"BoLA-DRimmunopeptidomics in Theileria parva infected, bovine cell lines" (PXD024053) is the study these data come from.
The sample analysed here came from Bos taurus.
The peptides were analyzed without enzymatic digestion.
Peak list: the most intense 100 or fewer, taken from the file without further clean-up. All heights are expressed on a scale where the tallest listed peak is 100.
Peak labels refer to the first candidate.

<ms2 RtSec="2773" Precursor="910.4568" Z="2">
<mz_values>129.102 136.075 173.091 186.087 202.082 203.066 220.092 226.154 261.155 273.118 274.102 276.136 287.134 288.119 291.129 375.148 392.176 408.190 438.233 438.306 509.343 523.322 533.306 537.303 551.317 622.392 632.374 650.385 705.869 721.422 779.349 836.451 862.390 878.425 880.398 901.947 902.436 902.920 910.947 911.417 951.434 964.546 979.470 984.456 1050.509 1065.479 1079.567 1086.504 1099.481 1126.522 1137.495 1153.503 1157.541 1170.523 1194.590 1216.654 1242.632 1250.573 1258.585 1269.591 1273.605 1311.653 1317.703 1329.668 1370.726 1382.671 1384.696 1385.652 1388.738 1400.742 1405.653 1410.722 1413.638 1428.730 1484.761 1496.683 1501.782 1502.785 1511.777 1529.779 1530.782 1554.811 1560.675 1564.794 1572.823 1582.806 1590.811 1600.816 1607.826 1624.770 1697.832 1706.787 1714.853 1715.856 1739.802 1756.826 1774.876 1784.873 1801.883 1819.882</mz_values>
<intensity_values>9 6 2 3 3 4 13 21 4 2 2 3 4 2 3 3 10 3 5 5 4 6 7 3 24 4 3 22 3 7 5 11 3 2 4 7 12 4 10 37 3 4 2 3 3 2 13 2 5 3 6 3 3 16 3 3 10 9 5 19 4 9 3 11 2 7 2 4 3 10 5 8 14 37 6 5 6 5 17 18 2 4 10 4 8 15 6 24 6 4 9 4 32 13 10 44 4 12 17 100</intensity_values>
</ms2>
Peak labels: 220.092 [y2 +NS], 291.129 [y3 +A], 392.176 [y4 +T], 984.456 [y9], 1099.481 [y10 +D], 1170.523 [y11 +A], 1269.591 [y12 +V], 1382.671 [y13 +I], 1607.826 [y15 +PK], 438.233 [b4], 551.317 [b5 +I], 650.385 [b6 +V], 721.422 [b7 +A], 836.451 [b8 +D], 964.546 [b9 +K], 1079.567 [b10 +D], 1242.632 [b11 +Y], 1329.668 [b12 +S], 1428.730 [b13 +V], 1529.779 [b14 +T], 1600.816 [b15 +A], 1714.853 [b16 +N], 202.082 [y2-H2O], 203.066 [y2-NH3], 273.118 [y3-H2O], 274.102 [y3-NH3], 375.148 [y4-NH3], 1153.503 [y11-NH3], 533.306 [b5-H2O], 632.374 [b6-H2O], 1311.653 [b12-H2O], 1410.722 [b13-H2O], 705.869 [b13-H2O^2], 1511.777 [b14-H2O], 1582.806 [b15-H2O], 1697.832 [b16-NH3], 523.322 [a5], 622.392 [a6], 1400.742 [a13], 1501.782 [a14], 1572.823 [a15], 901.947 [prec-NH3^2], 173.091 [internal-TA], 186.087 [internal-AN], 226.154 [internal-PK], 287.134 [internal-TAN], 438.306 [internal-PKIV], 509.343 [internal-PKIVA], 136.075 [imm(Y)], 1502.785 [a14+i], 1530.782 [b14+i], 1715.856 [b16+i]
Proposed sequence: (-17.03)-QTPKIVADKDYSVTANS, very high
PTMs: cyclisation to pyroglutamate on the N-terminus | Theoretical neutral mass: 1818.9000 Da | Precursor mass error: -0.5 ppm | Bond coverage: 14 of 16 | From protein: L-lactate dehydrogenase B chain (LDHB, Q5E9B1) | Residues: 74-90 | Observed mass: 1818.899 Da | Order not shown by the fragments: Q1-T2, P3-K4
Another precursor seems to contribute: GTEQFTAMRDLYM(+15.99)KN, 2+, precursor 910.92. Ions: 261.155 [y2], 288.119 [b3], 408.190 [y3], 1086.504 [y8], 1137.495 [b10], 1157.541 [y9], 1250.573 [b11], 1258.585 [y10], 1405.653 [y11], 1413.638 [b12], 1560.675 [b13]